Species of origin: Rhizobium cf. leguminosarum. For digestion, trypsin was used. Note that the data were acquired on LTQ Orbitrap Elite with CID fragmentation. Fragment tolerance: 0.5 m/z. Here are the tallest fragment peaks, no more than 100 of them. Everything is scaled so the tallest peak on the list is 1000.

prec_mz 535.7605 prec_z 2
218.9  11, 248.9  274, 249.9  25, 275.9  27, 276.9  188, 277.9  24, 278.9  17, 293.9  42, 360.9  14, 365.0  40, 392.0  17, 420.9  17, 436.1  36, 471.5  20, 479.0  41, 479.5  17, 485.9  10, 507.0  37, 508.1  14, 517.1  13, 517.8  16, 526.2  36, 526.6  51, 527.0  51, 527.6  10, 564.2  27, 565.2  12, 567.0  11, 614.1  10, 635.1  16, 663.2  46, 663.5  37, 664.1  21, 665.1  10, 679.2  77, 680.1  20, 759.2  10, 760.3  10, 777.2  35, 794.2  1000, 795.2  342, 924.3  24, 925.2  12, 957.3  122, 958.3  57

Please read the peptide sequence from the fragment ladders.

A neutral mass of 1069.506 Da follows from the precursor at m/z 535.7605 with charge 2+.

y series from the C-terminal end, starting value H2O + H+ (19.018):
y2 293.9: +274.9 = possibly C(+57.02) + D, or F + K/Q, or K/Q + M(+15.99)
y3 365.0: +71.1 = A
y4 436.1: +71.1 = A
y5 564.2: +128.1 = K/Q
y6 679.2: +115.0 = D
y7 794.2: +115.0 = D
y8 957.3: +163.1 = Y
What remains between the final y ion and the whole peptide (MH+)? 113.2 = L/I

b-ion series, N-terminus onward, starting at 1.007 (a proton):
b2 276.9: +275.9 = possibly E + F, or E + M(+15.99), or L/I + Y
b4 507.0: +230.1 = possibly D + D, or E + T, or M + V
b5 635.1: +128.1 = K/Q
b 924.3: +289.2 = possibly C(+57.02) + E
From the last b ion up to MH+ less water: 128.2 = K/Q

From b 924.3, y 293.9 and the neutral mass: 146.7 = F

Assigned peptide IYDDQAAFK, theoretical mass 1069.508 Da. The ladders do not distinguish L from I or K from Q.

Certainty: near certain, 99%
Assigned peaks: 248.9 [a2], 276.9 [b2], 293.9 [y2], 365.0 [y3], 436.1 [y4], 507.0 [b4], 508.1 [b4 isotope], 526.6 [prec-H2O++], 564.2 [y5], 565.2 [y5 isotope], 635.1 [b5], 679.2 [y6], 680.1 [y6 isotope], 794.2 [y7], 795.2 [y7 isotope], 924.3 [b8], 925.2 [b8 isotope], 957.3 [y8], 958.3 [y8 isotope]